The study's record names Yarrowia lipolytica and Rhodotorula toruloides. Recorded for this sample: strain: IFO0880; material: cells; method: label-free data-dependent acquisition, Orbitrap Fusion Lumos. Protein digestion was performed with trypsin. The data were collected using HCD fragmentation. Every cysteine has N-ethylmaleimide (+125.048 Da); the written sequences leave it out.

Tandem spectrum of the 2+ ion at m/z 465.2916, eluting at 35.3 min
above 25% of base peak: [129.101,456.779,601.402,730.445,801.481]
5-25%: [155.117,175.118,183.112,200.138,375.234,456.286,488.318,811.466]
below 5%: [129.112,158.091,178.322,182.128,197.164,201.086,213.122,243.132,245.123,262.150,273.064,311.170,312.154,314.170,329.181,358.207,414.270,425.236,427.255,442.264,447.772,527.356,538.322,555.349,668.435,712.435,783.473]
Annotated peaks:
immonium R	129.112
y1-NH3	158.091
y1	175.118
b2-H2O	182.128
b2-NH3	183.112
b2	200.138
int. AE	201.086
b4-NH3²⁺	213.122
int. EL	243.132
y2-NH3	245.123
y2	262.150
b3-H2O	311.170
b3-NH3	312.154
int. AEL	314.170
b3	329.181
y3-NH3	358.207
y3	375.234
a4	414.270
b4-NH3	425.236
int. AELL	427.255
b4	442.264
precursor-H2O²⁺	456.286
precursor-NH3²⁺	456.779
y4	488.318
a5	527.356
b5-NH3	538.322
b5	555.349
y5	601.402
b6	668.435
y6-H2O	712.435
y6	730.445
y7-H2O	783.473
y7	801.481
First choice: KAELLLSR [99%]
PTMs: none | Elemental formula: C41H76N12O12 | Calculated mass: 928.5706 Da | Explained intensity: 85% | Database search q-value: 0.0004 | Order taken from the database: none